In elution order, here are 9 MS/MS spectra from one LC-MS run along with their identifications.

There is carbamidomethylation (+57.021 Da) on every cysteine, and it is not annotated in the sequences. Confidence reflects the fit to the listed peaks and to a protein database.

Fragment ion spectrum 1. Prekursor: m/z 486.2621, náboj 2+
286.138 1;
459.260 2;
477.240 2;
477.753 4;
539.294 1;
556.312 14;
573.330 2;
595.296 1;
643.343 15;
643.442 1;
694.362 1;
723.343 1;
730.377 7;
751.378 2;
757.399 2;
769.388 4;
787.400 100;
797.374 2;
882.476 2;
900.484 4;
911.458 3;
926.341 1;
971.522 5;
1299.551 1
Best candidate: AIGSSPNAVR
Confidence: very strong
Elemental formula: C40H70N14O14; Calculated mass: 970.5196 Da; Mass error: -10.2 ppm; Intensity explained: 85%; Bonds covered: 6 of 9; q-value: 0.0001; Precursor neutral mass: 970.510 Da; Stretches of unproven order: N7-R10
Peak labels: y4 (459.260) | precursor-17^2+ (477.753) | y5-17 (539.294) | y5 (556.312) | y6 (643.343) | y7 (730.377) | y8-18 (769.388) | y8 (787.400) | y9-18 (882.476) | y9 (900.484)

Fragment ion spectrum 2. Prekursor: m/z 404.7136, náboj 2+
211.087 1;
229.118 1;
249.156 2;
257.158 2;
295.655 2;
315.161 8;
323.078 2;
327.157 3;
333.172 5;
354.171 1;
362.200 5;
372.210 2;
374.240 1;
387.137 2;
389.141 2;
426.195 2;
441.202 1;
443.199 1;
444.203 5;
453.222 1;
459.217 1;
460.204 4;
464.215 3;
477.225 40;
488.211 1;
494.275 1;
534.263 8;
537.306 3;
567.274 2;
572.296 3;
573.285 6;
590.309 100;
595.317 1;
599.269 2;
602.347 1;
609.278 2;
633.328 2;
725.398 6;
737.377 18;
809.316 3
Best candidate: AFLDSQK
Confidence: very strong
Elemental formula: C36H57N9O12; Calculated mass: 807.4127 Da; Mass error: -0.0 ppm; Intensity explained: 72%; Bonds covered: 4 of 6; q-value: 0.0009; Precursor neutral mass: 807.413 Da; Stretches of unproven order: S5-K7
Peak labels: LD internal (229.118) | y2-18 (257.158) | y5^2+ (295.655) | y3 (362.200) | LDSQ internal (444.203) | y4-18 (459.217) | y4-17 (460.204) | y4 (477.225) | y5-18 (572.296) | y5-17 (573.285) | y5 (590.309) | y6 (737.377)

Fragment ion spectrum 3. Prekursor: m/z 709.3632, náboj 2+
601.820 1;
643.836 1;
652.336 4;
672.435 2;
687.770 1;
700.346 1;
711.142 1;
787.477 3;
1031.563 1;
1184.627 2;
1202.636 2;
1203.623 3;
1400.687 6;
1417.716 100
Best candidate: NTGDDKDTALLVR
Confidence: strong
Elemental formula: C58H100N18O23; Calculated mass: 1416.7209 Da; Mass error: -6.4 ppm; Intensity explained: 89%; Bonds covered: 4 of 12; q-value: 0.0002; Precursor neutral mass: 1416.712 Da; Stretches of unproven order: G3-K6, T8-R13
Peak labels: y11^2+ (601.820) | y12-17^2+ (643.836) | y12^2+ (652.336) | y6 (672.435) | y7 (787.477) | y11-18 (1184.627) | y11 (1202.636) | precursor (1417.716)

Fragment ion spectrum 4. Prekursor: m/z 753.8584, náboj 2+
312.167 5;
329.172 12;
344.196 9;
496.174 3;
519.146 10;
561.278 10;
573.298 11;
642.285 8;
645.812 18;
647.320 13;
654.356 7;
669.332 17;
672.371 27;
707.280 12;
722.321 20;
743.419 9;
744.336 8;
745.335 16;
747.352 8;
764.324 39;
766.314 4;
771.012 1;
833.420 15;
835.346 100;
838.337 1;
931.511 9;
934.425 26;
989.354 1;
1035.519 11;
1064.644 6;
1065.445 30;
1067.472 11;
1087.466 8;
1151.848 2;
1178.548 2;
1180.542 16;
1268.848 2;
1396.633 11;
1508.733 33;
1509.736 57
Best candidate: ISQLMVAGNDSSER
Confidence: strong
Elemental formula: C60H103N19O24S; Calculated mass: 1505.7144 Da; Mass error: -8.1 ppm; Intensity explained: 41%; Bonds covered: 5 of 13; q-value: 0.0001; Precursor neutral mass: 1505.702 Da; Stretches of unproven order: I1-Q3, G8-R14
Peak labels: b5 (573.298) | b6-18 (654.356) | b6 (672.371) | b7 (743.419) | y7 (764.324) | y8 (835.346) | y9 (934.425) | y10 (1065.445) | y11 (1178.548)

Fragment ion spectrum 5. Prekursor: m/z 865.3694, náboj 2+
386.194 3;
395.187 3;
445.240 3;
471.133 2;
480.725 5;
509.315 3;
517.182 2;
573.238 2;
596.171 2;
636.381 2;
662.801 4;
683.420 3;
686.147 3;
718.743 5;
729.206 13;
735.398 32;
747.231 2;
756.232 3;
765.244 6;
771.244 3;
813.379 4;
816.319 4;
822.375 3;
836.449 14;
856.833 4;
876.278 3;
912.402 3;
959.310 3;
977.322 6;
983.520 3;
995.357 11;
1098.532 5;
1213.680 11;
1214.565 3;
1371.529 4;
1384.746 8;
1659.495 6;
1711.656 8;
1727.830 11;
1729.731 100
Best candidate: EEEEDDFTPEPAPPK
Confidence: strong
Elemental formula: C75H108N16O31; Calculated mass: 1728.7366 Da; Mass error: -7.2 ppm; Intensity explained: 29%; Bonds covered: 6 of 14; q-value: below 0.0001; Precursor neutral mass: 1728.724 Da; Stretches of unproven order: P9-E10, P11-K15
Peak labels: y5 (509.315) | b4 (517.182) | y12-18^2+ (662.801) | y7 (735.398) | b6 (747.231) | y8 (836.449) | b7-18 (876.278) | b8-18 (977.322) | y9 (983.520) | b8 (995.357) | y10 (1098.532) | b12-18 (1371.529)

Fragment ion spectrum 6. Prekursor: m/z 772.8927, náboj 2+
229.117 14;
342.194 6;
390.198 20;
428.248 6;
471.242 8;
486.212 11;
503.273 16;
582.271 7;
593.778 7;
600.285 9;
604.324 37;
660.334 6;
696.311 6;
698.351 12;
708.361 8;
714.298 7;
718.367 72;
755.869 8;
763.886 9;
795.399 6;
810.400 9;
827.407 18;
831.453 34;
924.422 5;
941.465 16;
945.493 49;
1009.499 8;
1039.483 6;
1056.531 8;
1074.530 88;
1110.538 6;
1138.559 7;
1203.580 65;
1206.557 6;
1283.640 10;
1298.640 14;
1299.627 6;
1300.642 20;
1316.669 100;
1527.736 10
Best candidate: EVLEENINTLQDK
Confidence: very strong
Elemental formula: C65H109N17O26; Calculated mass: 1543.7730 Da; Mass error: -1.4 ppm; Intensity explained: 84%; Bonds covered: 11 of 12; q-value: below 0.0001; Precursor neutral mass: 1543.771 Da; Stretches of unproven order: D12-K13
Peak labels: b2 (229.117) | b3 (342.194) | y3 (390.198) | b4 (471.242) | y4 (503.273) | b5-18 (582.271) | y10-17^2+ (593.778) | b5 (600.285) | y5 (604.324) | b6-18 (696.311) | y12^2+ (708.361) | y6 (718.367) | precursor-18^2+ (763.886) | b7 (827.407) | y7 (831.453) | b8-17 (924.422) | b8 (941.465) | y8 (945.493) | y9-18 (1056.531) | y9 (1074.530) | b10-17 (1138.559) | y10 (1203.580) | b11 (1283.640) | y11-18 (1298.640) | y11-17 (1299.627) | y11 (1316.669)

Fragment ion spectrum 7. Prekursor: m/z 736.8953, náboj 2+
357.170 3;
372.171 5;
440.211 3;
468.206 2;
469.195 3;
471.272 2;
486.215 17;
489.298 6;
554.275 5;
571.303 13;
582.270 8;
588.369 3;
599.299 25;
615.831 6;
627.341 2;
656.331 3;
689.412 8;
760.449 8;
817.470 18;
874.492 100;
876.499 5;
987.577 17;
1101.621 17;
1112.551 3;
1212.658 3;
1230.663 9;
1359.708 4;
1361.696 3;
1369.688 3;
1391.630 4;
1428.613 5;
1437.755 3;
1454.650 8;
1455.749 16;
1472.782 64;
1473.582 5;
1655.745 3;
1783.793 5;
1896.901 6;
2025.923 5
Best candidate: LEENIGGATVQLTK
Confidence: very strong
Elemental formula: C63H109N17O23; Calculated mass: 1471.7882 Da; Mass error: -8.3 ppm; Intensity explained: 80%; Bonds covered: 11 of 13; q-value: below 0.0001; Precursor neutral mass: 1471.776 Da; Stretches of unproven order: L12-K14
Peak labels: b3 (372.171) | b4-18 (468.206) | b4-17 (469.195) | b4 (486.215) | y4 (489.298) | a5 (571.303) | b5-17 (582.270) | y5 (588.369) | b5 (599.299) | y12^2+ (615.831) | b6 (656.331) | y6 (689.412) | y7 (760.449) | y8 (817.470) | y9 (874.492) | y10 (987.577) | y11 (1101.621) | b11 (1112.551) | y12-18 (1212.658) | y12 (1230.663) | y13 (1359.708) | precursor (1472.782)

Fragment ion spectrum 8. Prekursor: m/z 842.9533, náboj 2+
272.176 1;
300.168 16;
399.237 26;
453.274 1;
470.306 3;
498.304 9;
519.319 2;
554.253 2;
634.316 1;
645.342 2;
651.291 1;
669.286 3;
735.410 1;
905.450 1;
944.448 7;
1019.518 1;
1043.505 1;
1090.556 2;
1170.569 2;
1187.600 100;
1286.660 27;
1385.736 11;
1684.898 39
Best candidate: LWVVPANAEADFKPK
Confidence: strong
Elemental formula: C80H121N19O21; Calculated mass: 1683.8984 Da; Mass error: -3.8 ppm; Intensity explained: 92%; Bonds covered: 7 of 14; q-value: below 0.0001; Precursor neutral mass: 1683.892 Da; Stretches of unproven order: L1-W2, A8-D11, F12-K15
Peak labels: a2 (272.176) | b2 (300.168) | b3 (399.237) | b4 (498.304) | y4 (519.319) | PANAEA internal (554.253) | y8 (905.450) | y9 (1019.518) | y10 (1090.556) | y11-17 (1170.569) | y11 (1187.600) | y12 (1286.660) | y13 (1385.736) | precursor (1684.898)

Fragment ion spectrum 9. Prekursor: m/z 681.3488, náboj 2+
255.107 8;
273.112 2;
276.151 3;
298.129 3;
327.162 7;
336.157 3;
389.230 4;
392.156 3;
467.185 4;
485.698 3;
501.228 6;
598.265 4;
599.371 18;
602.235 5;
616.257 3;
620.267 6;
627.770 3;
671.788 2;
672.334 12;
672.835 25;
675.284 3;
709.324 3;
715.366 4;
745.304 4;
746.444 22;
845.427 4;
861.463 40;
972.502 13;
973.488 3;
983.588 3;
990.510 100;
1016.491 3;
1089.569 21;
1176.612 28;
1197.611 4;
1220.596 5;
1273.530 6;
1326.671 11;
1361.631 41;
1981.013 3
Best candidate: ANSVEDFPILEK
Confidence: very strong
Elemental formula: C61H96N14O21; Calculated mass: 1360.6874 Da; Mass error: -3.2 ppm; Intensity explained: 69%; Bonds covered: 7 of 11; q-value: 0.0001; Precursor neutral mass: 1360.683 Da; Stretches of unproven order: A1-N2, P8-L10, E11-K12
Peak labels: b3-18 (255.107) | y2 (276.151) | b5 (501.228) | y5 (599.371) | b6 (616.257) | precursor-18^2+ (672.334) | precursor-17^2+ (672.835) | b7-18 (745.304) | y6 (746.444) | y7 (861.463) | y8-18 (972.502) | y8-17 (973.488) | y8 (990.510) | y9 (1089.569) | y10 (1176.612)

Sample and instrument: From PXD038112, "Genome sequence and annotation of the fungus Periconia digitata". The origin of the sample is Periconia digitata. The sample: strain: Y3 (CNCM I-4278); material: mycelium. Enzymatic digestion was performed using trypsin. Spectra from timsTOF Pro.